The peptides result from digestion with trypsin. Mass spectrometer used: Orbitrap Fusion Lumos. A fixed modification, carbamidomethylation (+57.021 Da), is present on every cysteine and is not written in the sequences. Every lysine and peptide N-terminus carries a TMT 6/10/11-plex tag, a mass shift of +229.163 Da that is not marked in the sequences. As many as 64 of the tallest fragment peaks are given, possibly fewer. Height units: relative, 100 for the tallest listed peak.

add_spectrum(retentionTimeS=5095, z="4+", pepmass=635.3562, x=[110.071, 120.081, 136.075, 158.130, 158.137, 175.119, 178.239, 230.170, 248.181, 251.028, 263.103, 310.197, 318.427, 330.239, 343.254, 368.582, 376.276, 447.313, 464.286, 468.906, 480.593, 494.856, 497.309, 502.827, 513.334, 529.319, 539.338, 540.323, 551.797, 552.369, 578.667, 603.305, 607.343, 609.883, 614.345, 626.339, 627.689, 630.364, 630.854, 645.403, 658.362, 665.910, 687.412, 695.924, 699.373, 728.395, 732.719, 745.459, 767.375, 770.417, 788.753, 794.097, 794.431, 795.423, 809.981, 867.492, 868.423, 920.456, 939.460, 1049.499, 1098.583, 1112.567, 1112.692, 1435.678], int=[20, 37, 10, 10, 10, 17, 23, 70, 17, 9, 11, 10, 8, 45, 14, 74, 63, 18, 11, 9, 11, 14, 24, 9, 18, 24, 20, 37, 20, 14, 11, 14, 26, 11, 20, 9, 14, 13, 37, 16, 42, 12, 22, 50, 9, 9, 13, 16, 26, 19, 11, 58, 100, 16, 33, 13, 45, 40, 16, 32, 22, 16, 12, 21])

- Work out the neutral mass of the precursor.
  From (m/z − 1.00728) × 4 we get 2537.396 Da.

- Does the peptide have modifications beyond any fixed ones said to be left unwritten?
  Nope.

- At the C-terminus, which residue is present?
  Lysine, K.

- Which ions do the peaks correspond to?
  376.276  y1
494.856  y4++
330.239  y4+++
552.369  y5++
368.582  y5+++
609.883  y6++
645.403  y7++
695.924  y8++
464.286  y8+++
745.459  y9++
497.309  y9+++
809.981  y10++
540.323  y10+++
867.492  y11++
578.667  y11+++
627.689  y12+++
1098.583  y15++
732.719  y15+++
343.254  b1
529.319  b3
658.362  b4
920.456  b6
1049.499  b7
1435.678  b11
687.412  y8-NH3++
630.364  a4
630.854  prec-H2O++++
263.103  int(FD)
120.081  F immonium
230.170  whole tag

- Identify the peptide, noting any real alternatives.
  LGEEFDEVTADDRKVK (confident, 99%)

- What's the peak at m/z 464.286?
  m/z 464.286, ion y8+++, the last 8 residues (TADDRKVK), charge 3+.

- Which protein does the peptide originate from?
  Cytosolic fatty-acid binding proteins domain-containing protein (FABP4, A0ABI7W7X0), residues 67 to 82.

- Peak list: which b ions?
  b1, b3, b4, b6, b7 and b11.

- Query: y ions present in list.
  y1, y4, y5, y6, y7, y8, y9, y10, y11, y12 and y15.